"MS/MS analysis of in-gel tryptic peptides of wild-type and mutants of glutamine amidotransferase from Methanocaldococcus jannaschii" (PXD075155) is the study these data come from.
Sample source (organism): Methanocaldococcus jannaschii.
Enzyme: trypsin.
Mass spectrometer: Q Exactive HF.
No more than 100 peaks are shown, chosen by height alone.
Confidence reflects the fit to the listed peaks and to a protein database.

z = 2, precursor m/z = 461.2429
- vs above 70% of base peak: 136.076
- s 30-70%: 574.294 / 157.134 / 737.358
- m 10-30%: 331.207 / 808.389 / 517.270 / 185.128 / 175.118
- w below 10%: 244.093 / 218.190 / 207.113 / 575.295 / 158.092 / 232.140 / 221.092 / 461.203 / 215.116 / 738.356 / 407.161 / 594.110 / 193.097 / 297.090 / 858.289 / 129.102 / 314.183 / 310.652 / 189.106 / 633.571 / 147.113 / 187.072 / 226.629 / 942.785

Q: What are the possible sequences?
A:
* LAYGGEVGR, high, 99%

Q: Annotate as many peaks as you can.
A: 136.08 -> Imm-Y, 157.13 -> a2, 158.09 -> y1-NH3, 175.12 -> y1, 185.13 -> b2, 187.07 -> int GE, 193.10 -> int YG-CO, 215.12 -> y2-NH3, 221.09 -> int YG, 232.14 -> y2, 244.09 -> int GGE, 314.18 -> y3-NH3, 331.21 -> y3, 517.27 -> y5, 574.29 -> y6, 575.30 -> y6 isotope, 737.36 -> y7, 738.36 -> y7 isotope, 808.39 -> y8

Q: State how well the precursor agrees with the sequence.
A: The m/z should be 461.2431 in theory, so the error is -0.4 ppm.

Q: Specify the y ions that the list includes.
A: y1, y2, y3, y5, y6, y7 and y8.

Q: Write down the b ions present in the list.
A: b2.